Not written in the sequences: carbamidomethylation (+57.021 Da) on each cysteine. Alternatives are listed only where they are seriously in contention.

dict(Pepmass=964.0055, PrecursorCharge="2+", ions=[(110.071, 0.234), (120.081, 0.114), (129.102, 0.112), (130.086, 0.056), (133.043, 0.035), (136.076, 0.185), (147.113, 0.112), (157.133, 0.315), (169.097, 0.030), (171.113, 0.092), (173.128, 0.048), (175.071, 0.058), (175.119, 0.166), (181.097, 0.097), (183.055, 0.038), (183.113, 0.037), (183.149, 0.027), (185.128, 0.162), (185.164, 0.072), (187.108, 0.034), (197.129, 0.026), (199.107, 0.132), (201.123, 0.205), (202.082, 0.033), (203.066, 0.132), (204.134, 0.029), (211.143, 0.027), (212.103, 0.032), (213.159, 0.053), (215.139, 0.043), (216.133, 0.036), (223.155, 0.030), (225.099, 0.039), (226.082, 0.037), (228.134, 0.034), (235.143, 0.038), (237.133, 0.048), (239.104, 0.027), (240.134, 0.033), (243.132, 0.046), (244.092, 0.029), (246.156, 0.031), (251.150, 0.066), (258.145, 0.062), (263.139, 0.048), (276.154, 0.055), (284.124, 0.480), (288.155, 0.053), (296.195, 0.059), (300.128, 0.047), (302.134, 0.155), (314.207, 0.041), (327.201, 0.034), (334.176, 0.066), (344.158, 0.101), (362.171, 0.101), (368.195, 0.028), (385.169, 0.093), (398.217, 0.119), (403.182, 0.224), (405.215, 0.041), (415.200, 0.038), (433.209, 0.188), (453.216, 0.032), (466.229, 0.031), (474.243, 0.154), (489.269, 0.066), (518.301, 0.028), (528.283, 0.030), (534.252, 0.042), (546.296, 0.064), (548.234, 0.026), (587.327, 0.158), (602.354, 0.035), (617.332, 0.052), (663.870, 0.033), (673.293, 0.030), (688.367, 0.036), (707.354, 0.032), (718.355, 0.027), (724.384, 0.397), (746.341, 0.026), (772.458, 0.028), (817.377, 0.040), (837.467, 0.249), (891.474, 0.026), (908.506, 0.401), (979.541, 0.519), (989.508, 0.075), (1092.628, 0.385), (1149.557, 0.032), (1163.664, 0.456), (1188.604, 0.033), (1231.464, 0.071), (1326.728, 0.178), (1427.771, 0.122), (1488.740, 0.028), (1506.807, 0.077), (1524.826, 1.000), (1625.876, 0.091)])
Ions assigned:
175.119 y1
246.156 y2
474.243 y4
587.327 y5
724.384 y6
837.467 y7
908.506 y8
979.541 y9
1092.628 y10
1163.664 y11
1326.728 y12
663.870 y12(2+)
1427.771 y13
1524.826 y14
1625.876 y15
203.066 b2
302.134 b3
403.182 b4
707.354 y6-NH3
891.474 y8-NH3
1506.807 y14-H2O
284.124 b3-H2O
385.169 b4-H2O
746.341 b7-H2O
817.377 b8-H2O
175.071 a2
157.133 int. AL-CO
169.097 int. SV-H2O
171.113 int. TP-CO
173.128 int. VT-CO
181.097 int. TP-H2O
183.113 int. VT-H2O
185.128 int. AL
187.108 int. SV
199.107 int. TP
201.123 int. VT
223.155 int. LH-CO
228.134 int. IN
251.150 int. LH
288.155 int. SVT
300.128 int. NNA
327.201 int. ALAA
344.158 int. PTY-H2O
362.171 int. PTY
433.209 int. PTYA
546.296 int. PTYAL
617.332 int. PTYALA
110.071 immonium H
136.076 immonium Y
Possible peptides:
  DSVTPTYALAALHINNAR (99%)
Mods: none | Molecular formula: C84H135N25O27 | Error: +0.3 ppm | Share of listed intensity explained: 77% | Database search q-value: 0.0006 | Neutral mass: 1925.996 Da

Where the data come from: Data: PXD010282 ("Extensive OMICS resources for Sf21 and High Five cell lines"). Species listed for the study: Spodoptera frugiperda and Trichoplusia ni. Recorded for this sample: strain: Sf21; material: cells; extract: tryptic peptides, high pH reversed-phase prefractionated; method: MaxQuant Andromeda peak list, HCD FTMS. The peptides come from proteins digested with trypsin. Charge deconvolution was applied to those fragments whose charge was readable.